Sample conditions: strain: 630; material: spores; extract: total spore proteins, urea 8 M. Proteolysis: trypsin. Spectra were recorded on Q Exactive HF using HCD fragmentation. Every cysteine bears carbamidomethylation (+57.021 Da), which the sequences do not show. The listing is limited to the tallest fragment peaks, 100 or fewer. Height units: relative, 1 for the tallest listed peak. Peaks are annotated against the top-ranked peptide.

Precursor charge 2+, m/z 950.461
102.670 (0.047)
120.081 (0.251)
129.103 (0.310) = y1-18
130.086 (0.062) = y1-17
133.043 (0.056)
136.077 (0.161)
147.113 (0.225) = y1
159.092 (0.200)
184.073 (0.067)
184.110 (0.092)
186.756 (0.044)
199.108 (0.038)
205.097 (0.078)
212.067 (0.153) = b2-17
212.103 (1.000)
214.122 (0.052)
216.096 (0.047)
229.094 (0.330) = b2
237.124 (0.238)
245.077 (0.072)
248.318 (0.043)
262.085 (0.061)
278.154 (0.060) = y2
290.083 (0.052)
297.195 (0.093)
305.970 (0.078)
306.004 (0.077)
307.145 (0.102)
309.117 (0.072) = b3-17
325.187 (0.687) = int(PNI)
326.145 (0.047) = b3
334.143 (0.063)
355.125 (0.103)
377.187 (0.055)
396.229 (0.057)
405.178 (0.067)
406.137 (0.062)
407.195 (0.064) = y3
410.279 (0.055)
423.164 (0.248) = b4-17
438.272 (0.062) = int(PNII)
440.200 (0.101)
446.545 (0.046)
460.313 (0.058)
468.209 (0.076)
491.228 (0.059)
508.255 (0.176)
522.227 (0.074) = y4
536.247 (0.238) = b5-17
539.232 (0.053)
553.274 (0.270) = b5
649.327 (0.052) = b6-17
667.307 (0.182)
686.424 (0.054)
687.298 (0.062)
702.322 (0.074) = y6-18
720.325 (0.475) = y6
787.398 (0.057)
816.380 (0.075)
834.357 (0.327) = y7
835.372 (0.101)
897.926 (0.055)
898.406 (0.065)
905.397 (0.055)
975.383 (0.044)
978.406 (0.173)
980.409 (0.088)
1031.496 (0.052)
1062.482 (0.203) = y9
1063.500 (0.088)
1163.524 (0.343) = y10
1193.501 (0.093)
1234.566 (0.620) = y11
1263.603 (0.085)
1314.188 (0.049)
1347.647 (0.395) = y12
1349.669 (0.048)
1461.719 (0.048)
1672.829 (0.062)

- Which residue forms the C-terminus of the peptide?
  It is lysine (K).

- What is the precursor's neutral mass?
  By the relation M = (m/z − 1.00728) × 2, M is 1898.907 Da.

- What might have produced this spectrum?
  1) NNPNIIATIDNPTDEMK 99%